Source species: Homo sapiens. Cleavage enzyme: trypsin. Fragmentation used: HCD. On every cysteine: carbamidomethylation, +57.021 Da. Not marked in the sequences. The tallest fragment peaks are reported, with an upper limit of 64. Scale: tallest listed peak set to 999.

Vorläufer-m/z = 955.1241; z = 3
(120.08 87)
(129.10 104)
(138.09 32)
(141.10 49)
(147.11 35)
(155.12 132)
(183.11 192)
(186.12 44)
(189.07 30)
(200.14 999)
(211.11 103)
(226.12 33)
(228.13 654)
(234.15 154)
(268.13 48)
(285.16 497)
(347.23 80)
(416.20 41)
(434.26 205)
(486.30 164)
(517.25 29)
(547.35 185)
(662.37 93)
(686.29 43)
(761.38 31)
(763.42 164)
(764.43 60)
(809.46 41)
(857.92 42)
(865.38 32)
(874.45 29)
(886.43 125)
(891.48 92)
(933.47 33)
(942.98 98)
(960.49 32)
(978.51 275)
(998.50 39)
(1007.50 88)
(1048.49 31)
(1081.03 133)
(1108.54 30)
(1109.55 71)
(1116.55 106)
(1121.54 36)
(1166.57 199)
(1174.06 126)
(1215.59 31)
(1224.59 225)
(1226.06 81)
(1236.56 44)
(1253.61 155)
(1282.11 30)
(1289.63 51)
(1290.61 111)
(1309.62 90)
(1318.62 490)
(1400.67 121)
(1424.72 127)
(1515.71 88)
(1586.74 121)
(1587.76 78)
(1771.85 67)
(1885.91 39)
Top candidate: NLGMTDAFELGKADFSGMSQTDLSLSK
Confidence in the match: almost certain
Mods: none; Bonds covered: 25 of 26; Protein: Serpin B6 (SERPINB6, P35237); Measured neutral mass: 2862.350 Da
Fragment annotation:
y_1	147.11
y_2	234.15
y_3	347.23
y_4	434.26
y_5	547.35
y_6	662.37
y_7	763.42
y_8	891.48
y_9	978.51
y_10	1109.55
y_11	1166.57
y_12	1253.61
y_13	1400.67
y_14	1515.71
y_15	1586.74
y_16(2+)	857.92
y_17	1771.85
y_17(2+)	886.43
y_18(2+)	942.98
y_19(2+)	1007.50
y_20(2+)	1081.03
y_21(2+)	1116.55
y_22(2+)	1174.06
y_23(2+)	1224.59
y_25(2+)	1318.62
b_2	228.13
b_3	285.16
b_4	416.20
b_5	517.25
y_1-H2O	129.10
y_8-NH3	874.45
y_9-H2O	960.49
y_23-H2O(2+)	1215.59
y_25-H2O(2+)	1309.62
b_2-NH3	211.11
b_3-NH3	268.13
b_7-NH3	686.29
a_2	200.14
internal GK	186.12
internal GM	189.07
F immonium	120.08